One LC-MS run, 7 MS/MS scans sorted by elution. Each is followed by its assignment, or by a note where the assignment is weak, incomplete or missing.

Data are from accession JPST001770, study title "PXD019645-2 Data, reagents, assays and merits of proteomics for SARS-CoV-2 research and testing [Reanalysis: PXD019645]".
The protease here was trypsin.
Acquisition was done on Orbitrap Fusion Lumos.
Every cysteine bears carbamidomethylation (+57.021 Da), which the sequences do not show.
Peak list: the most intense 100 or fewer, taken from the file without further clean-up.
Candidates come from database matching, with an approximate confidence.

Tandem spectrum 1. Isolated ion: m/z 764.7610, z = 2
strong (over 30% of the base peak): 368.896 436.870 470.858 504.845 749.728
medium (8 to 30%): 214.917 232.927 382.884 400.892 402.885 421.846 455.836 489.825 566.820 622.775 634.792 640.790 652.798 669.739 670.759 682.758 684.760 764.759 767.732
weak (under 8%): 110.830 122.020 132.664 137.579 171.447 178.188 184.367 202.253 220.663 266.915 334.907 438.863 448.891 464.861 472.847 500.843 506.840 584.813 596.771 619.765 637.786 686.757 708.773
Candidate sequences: none found

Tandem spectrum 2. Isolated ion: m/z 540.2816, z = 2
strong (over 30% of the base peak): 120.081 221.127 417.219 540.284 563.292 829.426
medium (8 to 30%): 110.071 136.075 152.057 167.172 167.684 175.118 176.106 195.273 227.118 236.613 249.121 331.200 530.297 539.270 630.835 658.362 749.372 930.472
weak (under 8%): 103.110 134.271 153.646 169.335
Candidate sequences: unidentified

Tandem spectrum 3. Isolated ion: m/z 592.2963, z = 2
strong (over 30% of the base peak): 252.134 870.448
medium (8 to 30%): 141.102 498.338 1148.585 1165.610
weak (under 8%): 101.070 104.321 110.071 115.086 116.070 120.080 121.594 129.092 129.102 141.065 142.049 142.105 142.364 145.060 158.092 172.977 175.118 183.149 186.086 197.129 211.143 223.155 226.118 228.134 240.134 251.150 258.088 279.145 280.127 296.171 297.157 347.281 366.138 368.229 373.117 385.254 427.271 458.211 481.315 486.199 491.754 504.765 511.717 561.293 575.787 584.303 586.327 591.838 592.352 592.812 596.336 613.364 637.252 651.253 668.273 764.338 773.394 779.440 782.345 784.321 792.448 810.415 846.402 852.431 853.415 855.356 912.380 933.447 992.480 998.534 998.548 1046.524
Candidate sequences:
- HLSMEVPQSR: weak
Ions assigned:
- 101.070: imm. Q
- 110.071: imm. H
- 158.092: y1-17
- 175.118: y1
- 223.155: a2
- 251.150: b2
- 586.327: y5
- 846.402: y7
- 933.447: y8
- 1046.524: y9

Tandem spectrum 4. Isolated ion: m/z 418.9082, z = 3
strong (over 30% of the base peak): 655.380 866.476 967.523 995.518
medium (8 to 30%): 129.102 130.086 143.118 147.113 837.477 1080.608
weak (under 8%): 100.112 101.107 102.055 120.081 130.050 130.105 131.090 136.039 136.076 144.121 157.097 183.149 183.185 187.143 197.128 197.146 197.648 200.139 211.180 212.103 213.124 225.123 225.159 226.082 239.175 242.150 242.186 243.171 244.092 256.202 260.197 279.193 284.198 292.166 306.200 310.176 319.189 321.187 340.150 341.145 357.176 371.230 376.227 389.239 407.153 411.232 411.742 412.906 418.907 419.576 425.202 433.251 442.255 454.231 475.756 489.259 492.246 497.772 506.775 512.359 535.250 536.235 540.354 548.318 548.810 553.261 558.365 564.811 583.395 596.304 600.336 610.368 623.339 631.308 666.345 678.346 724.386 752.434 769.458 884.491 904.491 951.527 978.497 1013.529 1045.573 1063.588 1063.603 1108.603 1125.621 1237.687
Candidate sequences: no peptide assigned

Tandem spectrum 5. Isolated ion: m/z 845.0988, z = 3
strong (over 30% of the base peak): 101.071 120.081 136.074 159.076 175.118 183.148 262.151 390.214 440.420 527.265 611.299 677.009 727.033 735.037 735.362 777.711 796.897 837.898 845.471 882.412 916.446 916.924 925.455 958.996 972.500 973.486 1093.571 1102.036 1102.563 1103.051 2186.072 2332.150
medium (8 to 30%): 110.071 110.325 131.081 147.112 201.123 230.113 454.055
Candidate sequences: unknown

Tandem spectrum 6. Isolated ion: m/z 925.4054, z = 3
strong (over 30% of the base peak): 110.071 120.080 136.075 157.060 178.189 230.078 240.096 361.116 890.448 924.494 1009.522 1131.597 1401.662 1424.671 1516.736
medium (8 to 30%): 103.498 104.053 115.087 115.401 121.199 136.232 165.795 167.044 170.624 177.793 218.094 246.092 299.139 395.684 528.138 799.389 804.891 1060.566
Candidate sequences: no reliable match

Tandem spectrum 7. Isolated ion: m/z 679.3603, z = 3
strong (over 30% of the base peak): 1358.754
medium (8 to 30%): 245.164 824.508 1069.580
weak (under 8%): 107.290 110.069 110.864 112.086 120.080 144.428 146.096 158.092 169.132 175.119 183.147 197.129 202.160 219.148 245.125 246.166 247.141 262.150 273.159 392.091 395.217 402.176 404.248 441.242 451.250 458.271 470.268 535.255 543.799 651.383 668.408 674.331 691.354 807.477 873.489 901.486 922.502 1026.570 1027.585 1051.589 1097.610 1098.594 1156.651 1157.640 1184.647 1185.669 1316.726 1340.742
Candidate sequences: unknown